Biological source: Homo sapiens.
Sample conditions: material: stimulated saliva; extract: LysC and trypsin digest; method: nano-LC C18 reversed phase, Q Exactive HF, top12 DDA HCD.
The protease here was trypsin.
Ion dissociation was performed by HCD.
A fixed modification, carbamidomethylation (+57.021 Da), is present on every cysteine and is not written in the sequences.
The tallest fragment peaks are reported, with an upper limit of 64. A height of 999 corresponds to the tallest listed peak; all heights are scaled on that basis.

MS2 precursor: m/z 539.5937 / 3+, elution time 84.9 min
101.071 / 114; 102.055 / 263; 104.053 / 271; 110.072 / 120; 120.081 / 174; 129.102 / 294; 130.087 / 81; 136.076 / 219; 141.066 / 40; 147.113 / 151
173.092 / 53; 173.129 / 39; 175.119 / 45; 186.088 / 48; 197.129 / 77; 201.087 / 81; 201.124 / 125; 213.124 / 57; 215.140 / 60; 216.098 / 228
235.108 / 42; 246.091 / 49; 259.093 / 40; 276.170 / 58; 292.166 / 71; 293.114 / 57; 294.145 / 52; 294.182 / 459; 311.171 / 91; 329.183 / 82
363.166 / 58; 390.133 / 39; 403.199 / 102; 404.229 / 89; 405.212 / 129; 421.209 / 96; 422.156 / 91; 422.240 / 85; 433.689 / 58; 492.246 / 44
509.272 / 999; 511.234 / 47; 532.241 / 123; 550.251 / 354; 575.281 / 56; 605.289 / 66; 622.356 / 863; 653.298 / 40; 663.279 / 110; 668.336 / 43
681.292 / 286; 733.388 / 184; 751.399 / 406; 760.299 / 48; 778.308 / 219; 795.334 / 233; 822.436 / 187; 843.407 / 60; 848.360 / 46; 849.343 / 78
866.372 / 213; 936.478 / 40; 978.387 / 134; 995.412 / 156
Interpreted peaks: 147.113 (y1+) | 294.182 (y2+) | 422.240 (y3+) | 509.272 (y4+) | 622.356 (y5+) | 751.399 (y6+) | 822.436 (y7+) | 936.478 (y8+) | 292.166 (b2+) | 421.209 (b3+) | 550.251 (b4+) | 681.292 (b5+) | 795.334 (b6+) | 866.372 (b7+) | 433.689 (b7++) | 995.412 (b8+) | 129.102 (y1-H2O+) | 130.087 (y1-NH3+) | 276.170 (y2-H2O+) | 404.229 (y3-H2O+) | 405.212 (y3-NH3+) | 492.246 (y4-NH3+) | 733.388 (y6-H2O+) | 403.199 (b3-H2O+) | 532.241 (b4-H2O+) | 663.279 (b5-H2O+) | 778.308 (b6-NH3+) | 848.360 (b7-H2O+) | 849.343 (b7-NH3+) | 978.387 (b8-NH3+) | 653.298 (b11-H2O++) | 173.092 (int AE-CO) | 173.129 (int IS-CO) | 186.088 (int NA) | 201.087 (int AE) | 201.124 (int IS) | 216.098 (int SQ) | 246.091 (int MN) | 259.093 (int EE) | 293.114 (int YE) | 311.171 (int ISQ-H2O) | 329.183 (int ISQ) | 363.166 (int SQF) | 390.133 (int EEM) | 422.156 (int YEE) | 101.071 (immonium Q) | 102.055 (immonium E) | 104.053 (immonium M) | 120.081 (immonium F) | 136.076 (immonium Y)
Peptide: KYEEMNAEISQFK
Match confidence: firm, 99%
Elemental formula: C71H109N17O24S | Calculated monoisotopic mass: 1615.7552 Da | Intensity explained: 91% | Bond coverage: 11 of 12 | Protein match: Guanylate-binding protein 6 (GBP6, Q6ZN66) | Precursor neutral mass: 1615.759 Da